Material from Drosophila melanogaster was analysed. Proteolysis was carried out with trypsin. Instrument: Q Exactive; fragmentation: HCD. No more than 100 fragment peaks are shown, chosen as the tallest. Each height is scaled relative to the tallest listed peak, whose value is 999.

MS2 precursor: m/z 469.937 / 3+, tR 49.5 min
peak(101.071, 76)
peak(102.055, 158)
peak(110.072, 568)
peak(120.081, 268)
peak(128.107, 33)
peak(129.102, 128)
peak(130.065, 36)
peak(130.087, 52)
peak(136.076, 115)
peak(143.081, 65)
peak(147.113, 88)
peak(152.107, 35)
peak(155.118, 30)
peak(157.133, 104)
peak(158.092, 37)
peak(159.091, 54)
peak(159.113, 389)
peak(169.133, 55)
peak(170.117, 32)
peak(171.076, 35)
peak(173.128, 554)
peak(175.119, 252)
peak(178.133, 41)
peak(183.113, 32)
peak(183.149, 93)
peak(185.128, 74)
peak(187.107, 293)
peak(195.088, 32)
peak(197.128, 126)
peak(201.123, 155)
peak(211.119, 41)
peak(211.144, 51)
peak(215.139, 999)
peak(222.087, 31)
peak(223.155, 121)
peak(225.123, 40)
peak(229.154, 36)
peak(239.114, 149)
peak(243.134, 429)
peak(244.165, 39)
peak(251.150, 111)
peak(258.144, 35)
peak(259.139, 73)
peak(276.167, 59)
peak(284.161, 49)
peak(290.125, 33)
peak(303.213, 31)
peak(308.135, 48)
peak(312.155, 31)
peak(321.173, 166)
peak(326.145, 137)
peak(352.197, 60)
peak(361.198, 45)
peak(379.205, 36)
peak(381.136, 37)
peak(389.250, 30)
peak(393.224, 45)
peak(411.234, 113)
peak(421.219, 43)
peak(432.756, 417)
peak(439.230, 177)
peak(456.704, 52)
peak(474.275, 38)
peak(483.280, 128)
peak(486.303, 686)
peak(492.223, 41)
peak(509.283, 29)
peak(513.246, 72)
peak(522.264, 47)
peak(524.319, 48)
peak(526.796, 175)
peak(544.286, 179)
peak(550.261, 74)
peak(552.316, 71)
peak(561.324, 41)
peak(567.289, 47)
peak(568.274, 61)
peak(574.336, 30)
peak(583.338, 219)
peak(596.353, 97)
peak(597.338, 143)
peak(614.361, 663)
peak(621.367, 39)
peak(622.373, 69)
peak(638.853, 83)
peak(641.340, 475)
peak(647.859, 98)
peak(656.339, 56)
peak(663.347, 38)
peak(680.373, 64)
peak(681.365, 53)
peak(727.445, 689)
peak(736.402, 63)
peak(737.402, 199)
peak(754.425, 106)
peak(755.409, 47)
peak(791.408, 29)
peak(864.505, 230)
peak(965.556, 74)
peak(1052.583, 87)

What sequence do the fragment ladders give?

The precursor m/z of 469.937 at charge 3+ translates to a neutral mass of 1406.789 Da.

y ladder from the C-terminus, baseline water + proton = 19.018:
y1 175.119: +156.101 = R
y2 276.167: +101.048 = T
y3 389.250: +113.083 = L/I
y4 486.303: +97.053 = P
y5 614.361: +128.058 = Q
y6 727.445: +113.084 = L/I
y7 864.505: +137.060 = H
y8 965.556: +101.051 = T
y9 1052.583: +87.027 = S
The last y ion falls 355.21 short of MH+, which corresponds to residues left unassigned

These singly charged ions give only part of the sequence: [355.21 Da]STHLQPLTR. L stands for leucine or isoleucine, which have the same mass.

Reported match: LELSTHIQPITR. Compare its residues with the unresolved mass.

355.21 = LEL (calculated 355.211)
Total: 1406.788 Da calculated, 1406.789 Da from the precursor.

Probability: 99%
Interpreted peaks: 175.119 = y(1)+, 276.167 = y(2)+, 389.250 = y(3)+, 486.303 = y(4)+, 614.361 = y(5)+, 727.445 = y(6)+, 864.505 = y(7)+, 432.756 = y(7)++, 965.556 = y(8)+, 483.280 = y(8)++, 1052.583 = y(9)+, 526.796 = y(9)++, 583.338 = y(10)++, 647.859 = y(11)++, 243.134 = b(2)+, 158.092 = y(1)-NH3+, 259.139 = y(2)-NH3+, 596.353 = y(5)-H2O+, 597.338 = y(5)-NH3+, 474.275 = y(8)-H2O++, 574.336 = y(10)-H2O++, 638.853 = y(11)-H2O++, 225.123 = b(2)-H2O+, 663.347 = b(6)-H2O+, 215.139 = a(2)+, 173.128 = int(LS-CO), 183.113 = int(LS-H2O), 183.149 = int(PI-CO), 201.123 = int(LS), 211.119 = int(TH-CO), 211.144 = int(PI), 223.155 = int(HI-CO), 239.114 = int(TH), 251.150 = int(HI), 308.135 = int(STH-H2O), 326.145 = int(STH), 352.197 = int(THI), 439.230 = int(LSTH), 101.071 = imm. Q, 102.055 = imm. E, 110.072 = imm. H